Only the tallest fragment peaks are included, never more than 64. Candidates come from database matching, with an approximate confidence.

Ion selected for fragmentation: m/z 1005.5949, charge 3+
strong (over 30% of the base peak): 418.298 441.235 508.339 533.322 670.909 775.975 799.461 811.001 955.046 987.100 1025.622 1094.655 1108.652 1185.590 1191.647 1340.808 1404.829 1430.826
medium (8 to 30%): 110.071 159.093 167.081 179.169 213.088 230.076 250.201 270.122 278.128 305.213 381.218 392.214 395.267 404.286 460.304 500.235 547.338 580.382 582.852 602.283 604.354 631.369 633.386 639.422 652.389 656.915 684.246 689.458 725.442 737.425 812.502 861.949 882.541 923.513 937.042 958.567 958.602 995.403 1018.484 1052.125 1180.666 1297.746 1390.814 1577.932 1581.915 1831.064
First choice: [TMTpro]-LDVEFK[TMTpro]PLAPDGVLLFSGGK[TMTpro] (0.99)
Modifications: a TMTpro tag on the N-terminus, a TMTpro tag on K6 and a TMTpro tag on K20 | Formula: C123[13C]21H231N25[15N]6O37 | Monoisotopic mass: 3013.7674 Da | Intensity explained: 33% | Bond coverage: 10 of 19 | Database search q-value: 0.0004 | Protein: Basement membrane-specific heparan sulfate proteoglycan core protein (HSPG2, P98160) | Residues: 3953-3972 | Organism: Homo sapiens | Residues the ladder does not order: V3-K6, A9-V13, S17-G18, G19-K20
Annotated peaks:
| m/z | ion |
|---|---|
| 305.213 | cleaved tag |
| 418.298 | b1 |
| 508.339 | y2 |
| 533.322 | b2 |
| 582.852 | y9-NH3²⁺ |
| 652.389 | y4 |
| 670.909 | b6²⁺ |
| 775.975 | b8²⁺ |
| 799.461 | y5 |
| 937.042 | b12-H2O²⁺ |
| 1025.622 | y7 |
| 1052.125 | b14²⁺ |
| 1108.652 | b15²⁺ |
| 1340.808 | b6 |
| 1577.932 | y13 |

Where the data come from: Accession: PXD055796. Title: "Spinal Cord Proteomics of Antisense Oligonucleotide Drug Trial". The sample material stems from Homo sapiens. Experimental condition: run type: fraction series; material: spinal cord tissue; extract: high-pH reversed-phase peptide fraction; fraction: 28. The peptides come from proteins digested with trypsin. For these measurements the instrument was Orbitrap Astral and fragmentation was done by HCD.